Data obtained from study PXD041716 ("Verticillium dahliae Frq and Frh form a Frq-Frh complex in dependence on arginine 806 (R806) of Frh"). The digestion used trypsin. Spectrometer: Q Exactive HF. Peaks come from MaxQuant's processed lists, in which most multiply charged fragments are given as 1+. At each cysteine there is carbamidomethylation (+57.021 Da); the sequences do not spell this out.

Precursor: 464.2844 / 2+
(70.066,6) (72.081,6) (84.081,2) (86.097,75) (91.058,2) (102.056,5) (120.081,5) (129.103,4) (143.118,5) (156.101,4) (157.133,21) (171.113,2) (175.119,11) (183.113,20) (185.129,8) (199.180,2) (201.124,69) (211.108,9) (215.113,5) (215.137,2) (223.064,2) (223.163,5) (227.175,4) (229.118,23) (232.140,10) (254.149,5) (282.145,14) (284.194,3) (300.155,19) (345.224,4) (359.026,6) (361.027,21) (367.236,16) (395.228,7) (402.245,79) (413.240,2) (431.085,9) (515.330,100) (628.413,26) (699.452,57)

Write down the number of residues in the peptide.
Number of residues: 9.

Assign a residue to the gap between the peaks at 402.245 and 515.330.
A difference of 113.085 is observed; it matches leucine or isoleucine (L/I), residue mass 113.084.

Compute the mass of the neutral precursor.
The neutral mass is 926.554 Da, from (m/z − 1.00728) × 2.

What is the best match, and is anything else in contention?
1) EVAILGIGR [0.99]

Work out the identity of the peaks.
[(175.119, "y1"), (232.140, "y2"), (345.224, "y3"), (402.245, "y4"), (515.330, "y5"), (628.413, "y6"), (699.452, "y7"), (229.118, "b2"), (300.155, "b3"), (413.240, "b4"), (215.113, "y2-NH3"), (211.108, "b2-H2O"), (282.145, "b3-H2O"), (395.228, "b4-H2O"), (102.056, "a1"), (201.124, "a2"), (143.118, "VA-CO internal"), (157.133, "AI-CO internal"), (171.113, "VA internal"), (185.129, "AI internal"), (199.180, "IL-CO internal"), (227.175, "IL internal"), (72.081, "immonium V"), (86.097, "immonium L/I")]

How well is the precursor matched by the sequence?
-0.7 ppm, based on a calculated m/z of 464.2847.